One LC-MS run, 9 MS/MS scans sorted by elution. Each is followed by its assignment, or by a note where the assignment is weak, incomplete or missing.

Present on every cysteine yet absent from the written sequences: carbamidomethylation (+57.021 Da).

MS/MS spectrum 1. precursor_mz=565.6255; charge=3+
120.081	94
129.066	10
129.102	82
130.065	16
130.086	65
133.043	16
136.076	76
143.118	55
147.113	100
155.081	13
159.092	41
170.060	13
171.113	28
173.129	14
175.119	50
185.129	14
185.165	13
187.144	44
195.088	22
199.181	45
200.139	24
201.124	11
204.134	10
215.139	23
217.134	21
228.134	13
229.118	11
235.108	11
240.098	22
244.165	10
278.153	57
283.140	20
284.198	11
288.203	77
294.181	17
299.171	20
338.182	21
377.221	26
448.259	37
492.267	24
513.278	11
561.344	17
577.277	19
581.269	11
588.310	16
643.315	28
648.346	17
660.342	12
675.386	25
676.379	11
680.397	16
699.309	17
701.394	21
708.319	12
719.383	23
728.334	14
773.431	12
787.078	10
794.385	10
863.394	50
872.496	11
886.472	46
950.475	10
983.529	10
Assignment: no confident match

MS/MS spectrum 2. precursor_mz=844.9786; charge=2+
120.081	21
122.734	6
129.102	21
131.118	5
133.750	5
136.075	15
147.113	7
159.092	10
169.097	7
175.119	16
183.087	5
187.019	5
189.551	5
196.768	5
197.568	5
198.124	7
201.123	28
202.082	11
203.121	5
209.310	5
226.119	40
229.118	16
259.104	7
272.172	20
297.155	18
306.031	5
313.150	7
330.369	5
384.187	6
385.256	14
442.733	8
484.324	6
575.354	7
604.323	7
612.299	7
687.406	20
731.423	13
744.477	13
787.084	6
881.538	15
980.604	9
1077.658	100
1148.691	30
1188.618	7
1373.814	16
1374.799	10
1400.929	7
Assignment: no reliable match

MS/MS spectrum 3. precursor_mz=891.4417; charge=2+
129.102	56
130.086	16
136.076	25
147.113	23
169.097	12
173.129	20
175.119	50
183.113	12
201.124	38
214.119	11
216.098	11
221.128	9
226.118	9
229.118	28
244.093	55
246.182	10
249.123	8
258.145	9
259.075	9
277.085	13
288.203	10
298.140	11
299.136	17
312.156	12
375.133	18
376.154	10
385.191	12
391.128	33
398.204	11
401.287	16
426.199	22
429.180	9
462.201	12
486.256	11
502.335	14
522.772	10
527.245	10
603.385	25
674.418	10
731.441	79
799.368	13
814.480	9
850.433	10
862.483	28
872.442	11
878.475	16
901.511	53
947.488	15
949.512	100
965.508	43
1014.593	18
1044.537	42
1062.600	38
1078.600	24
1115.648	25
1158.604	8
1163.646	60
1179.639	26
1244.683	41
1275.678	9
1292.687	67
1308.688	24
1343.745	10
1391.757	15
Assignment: unknown

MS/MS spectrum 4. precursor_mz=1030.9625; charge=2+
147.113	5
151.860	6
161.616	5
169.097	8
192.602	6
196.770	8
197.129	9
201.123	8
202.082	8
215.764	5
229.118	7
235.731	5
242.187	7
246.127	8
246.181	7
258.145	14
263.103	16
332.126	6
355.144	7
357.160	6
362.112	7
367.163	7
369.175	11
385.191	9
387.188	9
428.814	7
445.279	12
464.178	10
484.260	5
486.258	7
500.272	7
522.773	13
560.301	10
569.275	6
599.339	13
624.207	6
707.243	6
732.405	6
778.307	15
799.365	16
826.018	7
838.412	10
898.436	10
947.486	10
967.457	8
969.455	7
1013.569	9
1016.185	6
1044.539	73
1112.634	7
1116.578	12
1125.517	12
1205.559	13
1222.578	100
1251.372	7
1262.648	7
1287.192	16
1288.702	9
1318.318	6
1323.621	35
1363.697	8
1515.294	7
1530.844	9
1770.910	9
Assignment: FDSNCITPGTEFMDNLAK selected as M+1
Certainty: 0.90
Identified fragments: y1 = 147.113, y2-NH3 = 201.123, b2 = 263.103, b3-H2O = 332.126, internal SNC = 362.112, y4 = 445.279, b4 = 464.178, y5 = 560.301, b5 = 624.207, y7 = 838.412, y8 = 967.457, y10 = 1125.517, y11-NH3 = 1205.559, y11 = 1222.578, y12 = 1323.621

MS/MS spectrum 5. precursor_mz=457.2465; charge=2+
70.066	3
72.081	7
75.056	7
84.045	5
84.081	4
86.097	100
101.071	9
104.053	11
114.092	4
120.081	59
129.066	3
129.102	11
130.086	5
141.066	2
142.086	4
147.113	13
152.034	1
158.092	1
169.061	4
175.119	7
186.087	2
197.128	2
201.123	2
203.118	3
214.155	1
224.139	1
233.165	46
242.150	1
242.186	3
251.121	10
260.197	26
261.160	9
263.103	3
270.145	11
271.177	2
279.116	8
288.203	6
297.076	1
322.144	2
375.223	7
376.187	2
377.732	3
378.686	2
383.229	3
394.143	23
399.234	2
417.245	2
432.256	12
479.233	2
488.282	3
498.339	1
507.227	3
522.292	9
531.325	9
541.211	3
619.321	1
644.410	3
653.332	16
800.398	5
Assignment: IFSPHANK
Certainty: 0.20
Also possible: LDRPGNNK - 0.05
Different peptides fit this precursor.
Identified fragments (top candidate): P immonium = 70.066, K-NH3 immonium = 84.081, L/I immonium = 86.097, F immonium = 120.081, y1-H2O = 129.102, y1-NH3 = 130.086, y1 = 147.113, internal AN-CO = 158.092, internal AN = 186.087, a2 = 233.165, b2 = 261.160, b6 = 653.332, y7 = 800.398

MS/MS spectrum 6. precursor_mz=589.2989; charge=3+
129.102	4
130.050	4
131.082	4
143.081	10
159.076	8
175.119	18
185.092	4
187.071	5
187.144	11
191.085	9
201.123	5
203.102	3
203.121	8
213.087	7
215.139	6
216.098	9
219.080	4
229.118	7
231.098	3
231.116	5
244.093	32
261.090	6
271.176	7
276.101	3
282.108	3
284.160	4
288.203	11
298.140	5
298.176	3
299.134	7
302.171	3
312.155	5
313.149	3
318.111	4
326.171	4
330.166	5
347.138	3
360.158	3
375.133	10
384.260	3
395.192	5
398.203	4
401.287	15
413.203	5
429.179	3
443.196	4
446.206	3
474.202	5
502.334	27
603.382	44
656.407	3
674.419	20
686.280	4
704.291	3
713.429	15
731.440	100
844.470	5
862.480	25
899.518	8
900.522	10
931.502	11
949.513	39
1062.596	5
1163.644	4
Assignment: no peptide assigned

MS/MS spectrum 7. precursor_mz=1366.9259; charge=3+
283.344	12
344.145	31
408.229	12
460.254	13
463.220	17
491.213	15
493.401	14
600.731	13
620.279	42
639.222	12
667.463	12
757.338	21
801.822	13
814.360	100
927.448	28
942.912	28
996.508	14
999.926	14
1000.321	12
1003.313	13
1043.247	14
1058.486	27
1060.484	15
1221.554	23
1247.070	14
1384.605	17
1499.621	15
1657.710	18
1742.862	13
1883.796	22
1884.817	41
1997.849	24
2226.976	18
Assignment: no confident match

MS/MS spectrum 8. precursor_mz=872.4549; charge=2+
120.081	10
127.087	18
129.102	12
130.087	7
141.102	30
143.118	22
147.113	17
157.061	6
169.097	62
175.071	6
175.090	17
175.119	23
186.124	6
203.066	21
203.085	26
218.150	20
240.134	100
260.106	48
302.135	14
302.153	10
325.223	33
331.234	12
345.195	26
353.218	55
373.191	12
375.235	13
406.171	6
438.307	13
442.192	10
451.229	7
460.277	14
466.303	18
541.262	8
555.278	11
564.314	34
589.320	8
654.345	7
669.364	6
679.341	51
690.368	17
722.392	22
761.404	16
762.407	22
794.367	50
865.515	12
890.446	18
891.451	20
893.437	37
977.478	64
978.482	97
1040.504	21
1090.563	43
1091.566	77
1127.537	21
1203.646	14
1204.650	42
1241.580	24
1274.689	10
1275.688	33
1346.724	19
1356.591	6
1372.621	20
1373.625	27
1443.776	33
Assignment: no reliable match

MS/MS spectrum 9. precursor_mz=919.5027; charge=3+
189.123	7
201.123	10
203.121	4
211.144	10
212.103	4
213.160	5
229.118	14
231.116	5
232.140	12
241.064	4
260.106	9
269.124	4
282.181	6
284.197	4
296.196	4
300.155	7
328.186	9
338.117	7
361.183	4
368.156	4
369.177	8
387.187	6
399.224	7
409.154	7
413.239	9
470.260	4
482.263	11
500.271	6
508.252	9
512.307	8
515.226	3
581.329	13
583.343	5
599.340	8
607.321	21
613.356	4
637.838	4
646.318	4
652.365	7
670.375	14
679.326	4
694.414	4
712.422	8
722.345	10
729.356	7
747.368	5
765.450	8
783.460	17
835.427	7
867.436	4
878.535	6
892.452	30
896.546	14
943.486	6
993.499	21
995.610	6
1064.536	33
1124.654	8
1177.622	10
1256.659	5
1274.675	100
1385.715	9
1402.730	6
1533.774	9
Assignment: no confident match

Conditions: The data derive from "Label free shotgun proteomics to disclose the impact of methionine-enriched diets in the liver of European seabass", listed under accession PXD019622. Sample from Dicentrarchus labrax. Sample conditions: material: liver; time: 85 days of feeding. enzyme=trypsin. Acquisition instrument: Q Exactive.